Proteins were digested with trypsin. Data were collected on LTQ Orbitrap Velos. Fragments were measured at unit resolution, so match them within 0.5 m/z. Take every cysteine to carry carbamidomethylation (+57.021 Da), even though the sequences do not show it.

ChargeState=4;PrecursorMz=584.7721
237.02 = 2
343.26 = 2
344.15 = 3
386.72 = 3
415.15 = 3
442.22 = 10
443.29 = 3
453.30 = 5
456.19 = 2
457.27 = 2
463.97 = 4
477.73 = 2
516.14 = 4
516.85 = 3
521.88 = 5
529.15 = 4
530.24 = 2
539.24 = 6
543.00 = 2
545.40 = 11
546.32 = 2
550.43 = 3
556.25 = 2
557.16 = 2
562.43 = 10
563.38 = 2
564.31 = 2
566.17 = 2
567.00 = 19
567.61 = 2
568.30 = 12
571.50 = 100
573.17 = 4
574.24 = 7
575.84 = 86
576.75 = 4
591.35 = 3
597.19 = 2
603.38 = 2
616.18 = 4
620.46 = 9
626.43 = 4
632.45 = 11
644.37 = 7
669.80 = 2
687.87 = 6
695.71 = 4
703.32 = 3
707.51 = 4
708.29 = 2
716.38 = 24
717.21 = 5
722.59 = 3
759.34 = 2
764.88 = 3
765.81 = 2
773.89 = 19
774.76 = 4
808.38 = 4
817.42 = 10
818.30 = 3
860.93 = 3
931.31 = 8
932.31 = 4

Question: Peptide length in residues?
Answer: The peptide has 22 residues.

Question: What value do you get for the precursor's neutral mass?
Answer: It is 2335.059 Da, since (m/z − 1.00728) × 4 gives that value.

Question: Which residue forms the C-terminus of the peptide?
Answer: Arginine (R)

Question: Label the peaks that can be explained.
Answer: y13^2 716.38; y14^2 773.89; y16-H2O^3 568.30; y15^3 545.40; y18^3 632.45; y15^2 817.42; b4 442.22; y11^2 644.37; y12^2 687.87; b4 isotope 443.29; y16^2 860.93

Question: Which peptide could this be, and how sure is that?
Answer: SKIISSSSDGSNMEGESSYSKR (99%)

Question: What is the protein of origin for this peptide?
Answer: Seminal vesicle secretory protein 4 (Svs4, P18419), residues 81 to 102.